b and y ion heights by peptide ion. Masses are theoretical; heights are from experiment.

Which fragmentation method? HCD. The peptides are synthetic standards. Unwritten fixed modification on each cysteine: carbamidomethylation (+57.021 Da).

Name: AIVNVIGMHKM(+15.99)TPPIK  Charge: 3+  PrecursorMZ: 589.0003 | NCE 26
147.113 10 "y1"
185.128 270 "b2"
284.197 50 "b3"
398.240 50 "b4"
454.302 30 "y4"
484.273 20 "y8++"
497.308 10 "b5"
549.794 10 "y9++"
578.304 110 "y10++"
634.846 390 "y11++"
684.381 200 "y12++"
702.385 50 "y6"
741.402 629 "y13++"
790.936 999 "y14++"
967.539 10 "y8"

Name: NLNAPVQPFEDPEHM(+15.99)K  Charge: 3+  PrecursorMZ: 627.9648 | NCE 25
228.134 430 "b2"
294.148 20 "y2"
329.155 40 "y5++"
342.177 120 "b3"
386.668 10 "y6++"
413.214 160 "b4"
510.267 90 "b5"
573.250 190 "y9++"
609.336 30 "b6"
637.280 70 "y10++"
657.302 170 "y5"
686.814 20 "y11++"
735.340 999 "y12++"
737.394 40 "b7"
770.859 420 "y13++"
772.329 40 "y6"
827.880 899 "y14++"
884.422 30 "y15++"
901.372 50 "y7"
1048.440 10 "y8"
1145.493 360 "y9"
1273.552 10 "y10"

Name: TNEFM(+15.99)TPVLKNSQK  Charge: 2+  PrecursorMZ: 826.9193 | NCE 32
147.113 140 "y1"
216.098 330 "b2"
345.140 500 "b3"
362.203 70 "y3"
476.246 170 "y4"
492.209 180 "b4"
604.341 210 "y5"
639.244 60 "b5"
654.853 140 "y11++"
717.425 170 "y6"
719.374 40 "y12++"
913.547 999 "y8"
1014.594 380 "y9"
1161.630 80 "y10"

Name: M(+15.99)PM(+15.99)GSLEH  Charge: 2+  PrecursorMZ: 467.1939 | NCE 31
156.077 999 "y1"
245.095 150 "b2"
285.119 120 "y2"
345.150 40 "y6++"
393.676 410 "y7++"
398.203 80 "y3"
485.235 40 "y4"
542.257 330 "y5"
689.292 160 "y6"
786.345 100 "y7"

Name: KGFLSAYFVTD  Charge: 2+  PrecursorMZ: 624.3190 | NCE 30
134.045 90 "y1"
235.092 999 "y2"
333.192 20 "b3"
334.161 30 "y3"
446.276 50 "b4"
457.742 20 "b8++"
481.229 20 "y4"
533.308 30 "b5"
557.800 110 "b10++"
604.345 110 "b6"
767.409 410 "b7"
914.477 749 "b8"
1013.545 519 "b9"
1114.593 20 "b10"

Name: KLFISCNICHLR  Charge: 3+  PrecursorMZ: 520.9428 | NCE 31
175.119 180 "y1"
213.135 40 "y3++"
242.186 100 "b2"
288.203 160 "y2"
293.150 80 "y4++"
295.189 20 "b5++"
349.692 60 "y5++"
389.255 80 "b3"
406.713 30 "y6++"
425.262 370 "y3"
432.226 10 "b7++"
486.729 120 "y7++"
488.768 30 "b8++"
502.339 130 "b4"
530.245 629 "y8++"
585.293 999 "y4"
586.787 390 "y9++"
589.371 80 "b5"
637.313 20 "b10++"
660.321 699 "y10++"
698.377 220 "y5"
716.863 340 "y11++"
749.401 100 "b6"
812.420 260 "y6"
863.444 230 "b7"
972.450 160 "y7"
976.528 40 "b8"
1059.482 609 "y8"
1136.559 20 "b9"
1172.566 120 "y9"

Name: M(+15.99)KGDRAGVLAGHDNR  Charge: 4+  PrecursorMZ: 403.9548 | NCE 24
271.128 571 "y4++"
289.162 428 "y2"
299.638 285 "y5++"
389.211 143 "y11+++"
442.219 285 "b13+++"
446.560 999 "y13+++"
489.259 143 "y14+++"
536.782 143 "b11++"

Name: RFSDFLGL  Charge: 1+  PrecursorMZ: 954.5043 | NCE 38
189.123 14 "y2"
304.177 55 "b2"
391.209 111 "b3"
506.236 999 "b4"
653.304 69 "b5"
766.388 42 "b6"
823.410 55 "b7"